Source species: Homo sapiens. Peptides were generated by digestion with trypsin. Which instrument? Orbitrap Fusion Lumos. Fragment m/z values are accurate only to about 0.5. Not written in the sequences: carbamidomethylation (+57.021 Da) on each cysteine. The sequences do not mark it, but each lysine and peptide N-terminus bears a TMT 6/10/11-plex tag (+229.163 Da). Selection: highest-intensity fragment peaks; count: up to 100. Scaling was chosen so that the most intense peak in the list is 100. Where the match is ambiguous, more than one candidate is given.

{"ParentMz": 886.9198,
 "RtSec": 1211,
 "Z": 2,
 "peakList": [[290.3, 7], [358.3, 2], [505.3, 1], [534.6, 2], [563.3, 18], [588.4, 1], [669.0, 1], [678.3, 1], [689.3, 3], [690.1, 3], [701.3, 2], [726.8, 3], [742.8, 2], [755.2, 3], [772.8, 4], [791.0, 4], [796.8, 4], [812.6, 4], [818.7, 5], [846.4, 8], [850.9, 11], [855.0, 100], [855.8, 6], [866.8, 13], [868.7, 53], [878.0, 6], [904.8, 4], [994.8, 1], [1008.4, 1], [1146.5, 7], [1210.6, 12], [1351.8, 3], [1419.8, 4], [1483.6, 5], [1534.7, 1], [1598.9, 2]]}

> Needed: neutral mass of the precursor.
1771.825 Da, which is the difference m/z − 1.00728 multiplied by 2.

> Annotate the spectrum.
290.3 is y2, 563.3 is y5, 358.3 is b1, 505.3 is b2, 866.8 is b5, 1210.6 is b8, 1483.6 is b11, 1351.8 is b10-NH3, 878.0 is parent-H2O^2

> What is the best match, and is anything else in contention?
QM[Oxidation]FLTQTDTGDDR (prob. 99%)

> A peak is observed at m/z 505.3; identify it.
The ion b2 accounts for m/z 505.3: the first 2 residues (QM), charge 1+.